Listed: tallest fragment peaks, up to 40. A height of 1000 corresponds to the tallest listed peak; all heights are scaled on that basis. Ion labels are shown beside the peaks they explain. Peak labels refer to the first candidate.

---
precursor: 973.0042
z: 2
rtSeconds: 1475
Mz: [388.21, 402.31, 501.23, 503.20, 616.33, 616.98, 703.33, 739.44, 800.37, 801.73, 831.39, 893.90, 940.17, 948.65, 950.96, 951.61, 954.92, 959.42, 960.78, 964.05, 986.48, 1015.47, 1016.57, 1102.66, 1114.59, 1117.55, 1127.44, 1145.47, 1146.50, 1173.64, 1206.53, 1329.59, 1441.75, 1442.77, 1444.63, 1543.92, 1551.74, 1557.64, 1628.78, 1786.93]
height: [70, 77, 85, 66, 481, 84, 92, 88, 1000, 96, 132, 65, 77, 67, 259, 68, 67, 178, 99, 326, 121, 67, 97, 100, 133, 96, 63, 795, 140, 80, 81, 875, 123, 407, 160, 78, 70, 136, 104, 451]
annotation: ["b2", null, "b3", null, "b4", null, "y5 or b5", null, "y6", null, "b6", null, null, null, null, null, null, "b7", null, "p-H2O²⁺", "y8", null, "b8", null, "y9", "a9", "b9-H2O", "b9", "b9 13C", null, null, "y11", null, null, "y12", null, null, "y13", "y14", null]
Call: [+229.1629]-SALDSQQGEPWQTIR
Confidence: 0.99
Modifications: a TMT 6/10/11-plex tag on the N-terminus | Molecular formula: C81[13C]4H134N23[15N]O28 | Mass error: +1.8 ppm | Matched intensity: 66% | Cleavages seen: 8 of 14 | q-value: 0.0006 | Taxon: Escherichia coli | Order not shown by the fragments: S5-Q6, P10-R15

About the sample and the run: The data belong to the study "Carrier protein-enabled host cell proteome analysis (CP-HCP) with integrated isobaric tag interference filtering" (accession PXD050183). In terms of species, the sample is from Escherichia coli. The sample: strain: DH5-alpha; material: cell lysate digest; medium: LB broth. The proteins underwent trypsin digestion. These are CID spectra acquired on Orbitrap Fusion. Fragment m/z values are accurate only to about 0.5.